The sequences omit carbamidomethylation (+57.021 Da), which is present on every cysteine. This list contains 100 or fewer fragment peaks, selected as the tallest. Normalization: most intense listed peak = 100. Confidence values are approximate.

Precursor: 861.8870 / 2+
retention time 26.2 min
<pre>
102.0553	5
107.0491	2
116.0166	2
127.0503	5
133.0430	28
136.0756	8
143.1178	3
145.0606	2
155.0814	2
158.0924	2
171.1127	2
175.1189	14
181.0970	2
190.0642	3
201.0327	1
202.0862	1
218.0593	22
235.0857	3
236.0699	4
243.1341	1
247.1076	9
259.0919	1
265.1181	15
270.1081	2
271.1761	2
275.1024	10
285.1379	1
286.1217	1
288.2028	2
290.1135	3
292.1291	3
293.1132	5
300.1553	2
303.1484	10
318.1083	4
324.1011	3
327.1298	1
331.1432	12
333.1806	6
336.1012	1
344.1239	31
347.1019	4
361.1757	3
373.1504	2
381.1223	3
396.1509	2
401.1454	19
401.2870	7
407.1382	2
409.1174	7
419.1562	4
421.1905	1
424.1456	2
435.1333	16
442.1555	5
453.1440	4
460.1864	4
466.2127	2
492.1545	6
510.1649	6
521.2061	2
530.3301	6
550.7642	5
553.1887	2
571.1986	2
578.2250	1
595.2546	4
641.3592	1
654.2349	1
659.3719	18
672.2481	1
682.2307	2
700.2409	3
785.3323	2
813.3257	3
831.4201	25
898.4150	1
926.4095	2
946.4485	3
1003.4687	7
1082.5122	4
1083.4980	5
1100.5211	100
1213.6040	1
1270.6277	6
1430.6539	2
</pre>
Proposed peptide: EYCGIPGDGDEELLR (near certain, 99%)
Modifications: only the fixed ones | Calculated monoisotopic mass: 1721.7567 Da | Error: +1.6 ppm | Backbone bonds with an ion: 12 of 14 | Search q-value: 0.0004 | Residues whose order the peaks leave open: E1-Y2, G9-D10
Fragment annotation: 1100.5211 -> y10, 133.0430 -> C(cam) immonium, 831.4201 -> y7, 218.0593 -> internal-CG, 659.3719 -> y5, 435.1333 -> b3-H2O, 265.1181 -> a2, 175.1189 -> y1, 331.1432 -> internal-CGI, 275.1024 -> b2-H2O, 136.0756 -> Y immonium, 1003.4687 -> y9, 401.2870 -> y3, 1270.6277 -> y12, 510.1649 -> b4, 530.3301 -> y4, 492.1545 -> b4-H2O, 102.0553 -> a1, 293.1132 -> b2, 550.7642 -> y10^2, 1083.4980 -> y10-NH3, 442.1555 -> internal-PGDGD, 453.1440 -> b3, 1082.5122 -> y10-H2O, 946.4485 -> y8, 190.0642 -> internal-CG-CO, 381.1223 -> internal-YCG, 324.1011 -> internal-YC, 143.1178 -> internal-GI-CO, 288.2028 -> y2, 1430.6539 -> y13, 270.1081 -> internal-PGD, 155.0814 -> internal-PG, 171.1127 -> internal-GI, 271.1761 -> y2-NH3, 158.0924 -> y1-NH3, 571.1986 -> internal-PGDGDE, 641.3592 -> y5-H2O, 243.1341 -> internal-EL, 1213.6040 -> y11, 327.1298 -> internal-PGDG, 259.0919 -> internal-EE

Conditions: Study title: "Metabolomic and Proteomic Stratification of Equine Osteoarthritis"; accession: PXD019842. Sampled organism(s): Equus caballus. Sample details: material: synovial fluid; extract: ProteoMiner depleted. Cleaved with trypsin. Instrument used: Q Exactive.